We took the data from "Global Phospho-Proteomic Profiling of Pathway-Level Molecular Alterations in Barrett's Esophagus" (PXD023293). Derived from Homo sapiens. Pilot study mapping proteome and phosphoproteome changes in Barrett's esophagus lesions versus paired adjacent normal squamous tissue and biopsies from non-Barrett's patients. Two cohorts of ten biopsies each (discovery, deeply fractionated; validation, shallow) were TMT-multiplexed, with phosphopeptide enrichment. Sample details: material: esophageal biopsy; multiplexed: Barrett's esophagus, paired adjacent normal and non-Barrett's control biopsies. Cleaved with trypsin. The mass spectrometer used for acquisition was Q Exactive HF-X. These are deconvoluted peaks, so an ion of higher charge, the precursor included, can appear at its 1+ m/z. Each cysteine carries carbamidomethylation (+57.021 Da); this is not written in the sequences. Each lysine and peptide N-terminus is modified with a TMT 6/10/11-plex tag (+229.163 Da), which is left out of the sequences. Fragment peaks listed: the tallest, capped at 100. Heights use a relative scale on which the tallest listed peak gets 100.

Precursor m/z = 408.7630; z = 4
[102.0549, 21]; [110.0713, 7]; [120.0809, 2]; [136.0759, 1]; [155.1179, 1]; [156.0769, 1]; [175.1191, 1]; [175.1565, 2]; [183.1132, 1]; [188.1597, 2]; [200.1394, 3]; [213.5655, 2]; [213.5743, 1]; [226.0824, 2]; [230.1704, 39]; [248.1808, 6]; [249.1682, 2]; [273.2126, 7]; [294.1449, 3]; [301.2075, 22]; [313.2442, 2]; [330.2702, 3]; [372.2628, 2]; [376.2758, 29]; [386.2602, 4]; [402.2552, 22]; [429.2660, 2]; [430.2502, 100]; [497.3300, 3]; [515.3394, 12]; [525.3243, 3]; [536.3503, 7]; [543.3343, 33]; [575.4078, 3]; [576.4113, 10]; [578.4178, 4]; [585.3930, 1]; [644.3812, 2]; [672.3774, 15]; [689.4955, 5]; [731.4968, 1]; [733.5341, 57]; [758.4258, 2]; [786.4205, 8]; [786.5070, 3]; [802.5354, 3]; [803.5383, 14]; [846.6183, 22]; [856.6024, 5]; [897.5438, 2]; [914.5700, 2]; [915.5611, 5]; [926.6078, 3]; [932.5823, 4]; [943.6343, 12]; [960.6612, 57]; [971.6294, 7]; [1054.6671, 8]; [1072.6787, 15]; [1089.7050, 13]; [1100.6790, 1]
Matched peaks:
| m/z | ion |
|---|---|
| 102.0549 | imm. E |
| 230.1704 | tag ion |
| 273.2126 | a1+ |
| 301.2075 | b1+ |
| 376.2758 | y1+ |
| 402.2552 | a2+ |
| 430.2502 | b2+ |
| 515.3394 | a3+ |
| 525.3243 | b3-H2O+ |
| 536.3503 | y5-H2O++ |
| 543.3343 | b3+ |
| 585.3930 | int. NIK |
| 644.3812 | a4+ |
| 672.3774 | b4+ |
| 733.5341 | y2+ |
| 758.4258 | a5+ |
| 786.4205 | b5+ |
| 846.6183 | y3+ |
| 943.6343 | y4-NH3+ |
| 960.6612 | y4+ |
| 1072.6787 | y5-NH3+ |
| 1089.7050 | y5+ |
Best hit: AEIENIKK 99%
Mods: only the fixed ones
Molecular formula: C65[13C]12H133N14[15N]3O20
Precursor error: +0.2 ppm
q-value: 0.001
Precursor neutral mass: 1631.023 Da
Residues whose order the peaks leave open: none